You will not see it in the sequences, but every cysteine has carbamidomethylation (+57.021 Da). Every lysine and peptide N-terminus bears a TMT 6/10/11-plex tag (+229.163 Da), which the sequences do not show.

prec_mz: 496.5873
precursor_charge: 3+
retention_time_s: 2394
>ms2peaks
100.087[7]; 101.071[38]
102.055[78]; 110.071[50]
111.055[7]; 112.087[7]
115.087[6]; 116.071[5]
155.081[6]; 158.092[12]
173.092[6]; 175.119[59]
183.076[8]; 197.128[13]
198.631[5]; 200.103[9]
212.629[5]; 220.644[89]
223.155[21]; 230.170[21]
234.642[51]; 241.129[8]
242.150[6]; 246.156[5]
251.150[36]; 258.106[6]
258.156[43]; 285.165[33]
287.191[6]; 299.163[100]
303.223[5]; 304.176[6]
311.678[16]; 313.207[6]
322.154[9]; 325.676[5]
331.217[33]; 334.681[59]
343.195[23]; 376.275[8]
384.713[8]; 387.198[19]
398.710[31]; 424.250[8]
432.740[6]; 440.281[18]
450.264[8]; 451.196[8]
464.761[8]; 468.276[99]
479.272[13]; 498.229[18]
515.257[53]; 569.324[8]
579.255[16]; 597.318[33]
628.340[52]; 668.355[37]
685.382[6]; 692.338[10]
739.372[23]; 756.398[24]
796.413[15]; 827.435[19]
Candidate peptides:
1. THEAQIQEM(ox)R [99%]
Monoisotopic mass: 1486.7401 Da | Precursor error: -0.0 ppm | Share of listed intensity explained: 71% | Cleavages seen: 9 of 9 | Stretches of unproven order: none
Matched peaks: 175.119 is y1 +R, 322.154 is y2 +M(ox), 451.196 is y3 +E, 579.255 is y4 +Q, 692.338 is y5 +I, 331.217 is b1 +T, 468.276 is b2 +H, 234.642 is b2^2+, 597.318 is b3 +E, 299.163 is b3^2+, 668.355 is b4 +A, 334.681 is b4^2+, 796.413 is b5 +Q, 398.710 is b5^2+, 158.092 is y1-NH3, 258.156 is y2-CH4SO, 387.198 is y3-CH4SO, 515.257 is y4-CH4SO, 628.340 is y5-CH4SO, 756.398 is y6-CH4SO, 827.435 is y7-CH4SO, 450.264 is b2-H2O, 325.676 is b4-H2O^2+, 303.223 is a1, 440.281 is a2, 569.324 is a3, 200.103 is internal AQ, 242.150 is internal QI, 258.106 is internal QE, 101.071 is imm Q, 102.055 is imm E, 110.071 is imm H, 112.087 is imm R-NH3, 230.170 is cleaved tag

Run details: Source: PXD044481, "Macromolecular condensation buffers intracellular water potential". Sample organism: Mus musculus. Recorded for this sample: material: primary lung fibroblasts; tmt channels: control, hypoosmotic, hyperosmotic, low temperature, high temperature (duplicates) mixed in one run. Enzyme: trypsin. Spectra from Q Exactive, fragmentation method HCD.